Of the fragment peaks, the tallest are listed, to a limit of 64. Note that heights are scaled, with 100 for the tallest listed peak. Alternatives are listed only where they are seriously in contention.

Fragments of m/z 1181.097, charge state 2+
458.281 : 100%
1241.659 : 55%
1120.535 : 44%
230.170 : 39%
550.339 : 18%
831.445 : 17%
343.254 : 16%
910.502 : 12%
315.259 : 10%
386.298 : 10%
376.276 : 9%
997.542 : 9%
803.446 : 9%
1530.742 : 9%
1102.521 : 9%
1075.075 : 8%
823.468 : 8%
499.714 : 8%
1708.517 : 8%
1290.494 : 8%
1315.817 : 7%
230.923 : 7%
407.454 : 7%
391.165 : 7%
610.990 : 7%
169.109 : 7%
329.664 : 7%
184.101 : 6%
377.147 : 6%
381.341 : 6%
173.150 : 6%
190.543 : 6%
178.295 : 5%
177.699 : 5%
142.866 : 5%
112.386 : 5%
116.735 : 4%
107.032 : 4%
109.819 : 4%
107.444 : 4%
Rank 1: (+229.16)-LDPFESSDPFSSSSVSSK(+229.16), secure, 99%
Mods: a TMT 6/10/11-plex tag on the N-terminus and a TMT 6/10/11-plex tag on K18
Formula: C98[13C]8H163N21[15N]2O37
Calculated monoisotopic mass: 2360.1789 Da
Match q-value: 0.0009
Protein: Epidermal growth factor receptor substrate 15-like 1 (EPS15L1, A0A8C0NY80)
Organism: Canis lupus
Peak annotations:
- y1, 376.28
- y3, 550.34
- y6, 823.47
- y7, 910.50
- y8, 997.54
- y10, 1241.66
- y13, 1530.74
- b1, 343.25
- b2, 458.28
- b5, 831.45
- b8, 1120.54
- b8-18, 1102.52
- a1, 315.26
- a5, 803.45
- tag ion, 230.17

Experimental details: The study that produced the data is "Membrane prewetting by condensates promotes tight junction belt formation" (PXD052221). Taxonomy: Canis lupus familiaris. Digestion: trypsin. The instrument in this experiment was Orbitrap Fusion Lumos.